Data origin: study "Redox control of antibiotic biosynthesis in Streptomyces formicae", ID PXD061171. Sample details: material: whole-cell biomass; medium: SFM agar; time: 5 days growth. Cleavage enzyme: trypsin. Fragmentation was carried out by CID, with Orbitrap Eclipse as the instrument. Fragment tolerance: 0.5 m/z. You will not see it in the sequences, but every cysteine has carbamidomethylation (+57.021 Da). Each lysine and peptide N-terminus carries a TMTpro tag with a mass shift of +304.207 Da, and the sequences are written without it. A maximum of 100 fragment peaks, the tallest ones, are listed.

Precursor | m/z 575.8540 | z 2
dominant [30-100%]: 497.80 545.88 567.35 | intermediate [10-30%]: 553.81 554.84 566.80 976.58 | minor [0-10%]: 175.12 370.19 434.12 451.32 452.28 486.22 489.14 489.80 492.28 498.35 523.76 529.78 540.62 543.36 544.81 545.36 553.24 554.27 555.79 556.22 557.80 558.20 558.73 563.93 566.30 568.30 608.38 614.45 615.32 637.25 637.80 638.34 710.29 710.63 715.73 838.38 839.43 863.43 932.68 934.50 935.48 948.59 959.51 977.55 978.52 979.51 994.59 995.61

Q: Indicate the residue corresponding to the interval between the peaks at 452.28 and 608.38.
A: Spacing 156.10 -> arginine (R), residue mass 156.10.

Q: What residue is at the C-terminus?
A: R, that is, arginine.

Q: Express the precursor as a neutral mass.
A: From (m/z − 1.00728) × 2 we get 1149.693 Da.

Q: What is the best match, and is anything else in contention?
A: FRGPTIR (prob. 90%)

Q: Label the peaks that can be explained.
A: y1 175.12 | b1 452.28 | y5 543.36 | precursor-H2O++ 566.80 | b2 608.38 | a6 948.59 | b6 976.58 | b6 M+1 977.55

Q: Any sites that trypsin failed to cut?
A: Count: 1. Location: after R2.

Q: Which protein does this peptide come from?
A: Monooxygenase (KY5_6676, A0A291QJQ1), residues 45 to 51.

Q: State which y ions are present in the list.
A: y1 and y5.

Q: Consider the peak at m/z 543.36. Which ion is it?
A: The identity of the m/z 543.36 peak is y5: the last 5 residues (GPTIR), charge 1+.